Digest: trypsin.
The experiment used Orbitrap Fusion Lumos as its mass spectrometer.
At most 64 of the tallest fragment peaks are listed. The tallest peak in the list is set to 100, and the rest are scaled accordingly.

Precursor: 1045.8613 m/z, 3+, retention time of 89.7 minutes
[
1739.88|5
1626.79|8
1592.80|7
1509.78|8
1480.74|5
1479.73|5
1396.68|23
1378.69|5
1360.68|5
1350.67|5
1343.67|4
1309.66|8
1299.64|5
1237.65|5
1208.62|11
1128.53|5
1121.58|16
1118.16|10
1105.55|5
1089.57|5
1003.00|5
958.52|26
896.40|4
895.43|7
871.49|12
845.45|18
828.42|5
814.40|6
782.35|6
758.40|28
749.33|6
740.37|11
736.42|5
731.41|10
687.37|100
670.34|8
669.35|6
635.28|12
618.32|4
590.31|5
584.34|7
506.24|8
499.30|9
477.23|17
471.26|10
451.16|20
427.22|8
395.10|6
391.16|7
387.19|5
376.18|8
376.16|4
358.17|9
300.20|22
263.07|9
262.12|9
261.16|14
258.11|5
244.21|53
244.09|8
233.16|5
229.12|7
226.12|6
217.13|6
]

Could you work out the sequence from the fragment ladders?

Converting the precursor at m/z 1045.8613 (3+) to neutral mass gives 3134.562 Da.

y ions, from the C-terminus, starting at water plus a proton (19.018):
y2 261.16: +242.14 = tentatively E + L/I, or K + N, order unknown
y3 376.18: +115.02 = D
y4 477.23: +101.05 = T
y5 590.31: +113.08 = L/I
y6 687.37: +97.06 = P
y7 758.40: +71.03 = A
y8 871.49: +113.09 = L/I
y9 958.52: +87.03 = S
y10 1121.58: +163.06 = Y
y11 1208.62: +87.04 = S
y12 1309.66: +101.04 = T
y13 1396.68: +87.02 = S
y14 1509.78: +113.10 = L/I
MH+ - last y ion: 1625.79 = a gap, not read here

Start at 1.007 (a proton) and follow the b series from the N-terminus:
b? 358.17: +357.16 = a gap, not read here
b? 471.26: +113.09 = L/I
b? 584.34: +113.08 = L/I
b? 731.41: +147.07 = F
b? 845.45: +114.04 = N
b? 1089.57: +244.12 = tentatively F + P, or L/I + M, order unknown
b? 1350.67: +261.10 = tentatively F + N, order unknown
b? 1479.73: +129.06 = E
b? 1626.79: +147.06 = F
b? 1739.88: +113.09 = L/I

Sequence with mass gaps: {357.16}LLFN{244.12}{261.10}EFLSTSYSLAPLTD{242.14}. I and L are not distinguished.

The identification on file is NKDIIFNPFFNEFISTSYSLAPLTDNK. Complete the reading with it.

NKD accounts for the 357.16 gap (calc. 357.165).
PF accounts for the 244.12 gap (calc. 244.121).
FN accounts for the 261.10 gap (calc. 261.111).
NK accounts for the 242.14 gap (calc. 242.138).
Peptide mass: 3134.560 Da (calculated).

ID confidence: almost certain, 99%
Annotation: b2-NH3 226.12, int(DI) 229.12, int(NE) 244.09, y2 261.16, int(FN) 262.12, b3 358.17, y3 376.18, int(FNE) 391.16, int(PLTD) 427.22, b4 471.26, y4 477.23, int(FNPF) 506.24, b5 584.34, y5 590.31, int(PFFNE) 635.28, y6-H2O 669.35, y6-NH3 670.34, y6 687.37, b6 731.41, b12++ 740.37, y7 758.40, int(PFFNEF) 782.35, b7-NH3 828.42, b7 845.45, y8 871.49, y9 958.52, b9 1089.57, y10 1121.58, y11 1208.62, y12 1309.66, b11 1350.67, y13-H2O 1378.69, y13 1396.68, b12 1479.73, b12 isotope 1480.74, y14 1509.78, b13 1626.79, b14 1739.88